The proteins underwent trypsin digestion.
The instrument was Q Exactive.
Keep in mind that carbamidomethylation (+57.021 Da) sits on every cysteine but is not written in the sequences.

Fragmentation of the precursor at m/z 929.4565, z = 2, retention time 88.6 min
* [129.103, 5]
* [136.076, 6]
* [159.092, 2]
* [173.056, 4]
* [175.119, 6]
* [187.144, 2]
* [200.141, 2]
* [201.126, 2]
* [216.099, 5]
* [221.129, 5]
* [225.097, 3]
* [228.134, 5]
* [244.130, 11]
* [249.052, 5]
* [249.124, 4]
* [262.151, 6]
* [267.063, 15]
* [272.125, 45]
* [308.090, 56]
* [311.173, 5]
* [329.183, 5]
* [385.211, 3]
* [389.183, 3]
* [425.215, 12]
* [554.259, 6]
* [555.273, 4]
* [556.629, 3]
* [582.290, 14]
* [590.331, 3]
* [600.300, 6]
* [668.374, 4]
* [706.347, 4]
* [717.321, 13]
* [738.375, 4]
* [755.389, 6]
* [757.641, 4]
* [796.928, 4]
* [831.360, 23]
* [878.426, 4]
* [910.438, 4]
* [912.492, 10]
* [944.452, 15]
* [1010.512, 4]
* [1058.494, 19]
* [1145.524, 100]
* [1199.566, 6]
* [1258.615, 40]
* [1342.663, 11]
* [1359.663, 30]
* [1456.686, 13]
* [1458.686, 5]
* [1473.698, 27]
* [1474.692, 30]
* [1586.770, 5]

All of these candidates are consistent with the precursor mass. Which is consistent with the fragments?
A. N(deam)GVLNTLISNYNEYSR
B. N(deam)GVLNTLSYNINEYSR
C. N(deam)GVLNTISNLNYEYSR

Answer: C (N(deam)GVLNTISNLNYEYSR).

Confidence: 98%
Explained peaks:
* 136.076 = Imm-Y
* 173.056 = b2+
* 175.119 = y1+
* 200.141 = internal LN-CO
* 216.099 = internal NT
* 228.134 = internal LN
* 244.130 = a3+
* 262.151 = y2+
* 272.125 = b3+
* 311.173 = internal LNT-H2O
* 329.183 = internal LNT
* 385.211 = b4+
* 425.215 = y3+
* 554.259 = y4+
* 582.290 = b6-H2O+
* 600.300 = b6+
* 717.321 = y5+
* 831.360 = y6+
* 944.452 = y7+
* 1010.512 = b10-NH3+
* 1058.494 = y8+
* 1145.524 = y9+
* 1258.615 = y10+
* 1359.663 = y11+
* 1456.686 = y12-NH3+
* 1473.698 = y12+
* 1474.692 = y12+ isotope
* 1586.770 = y13+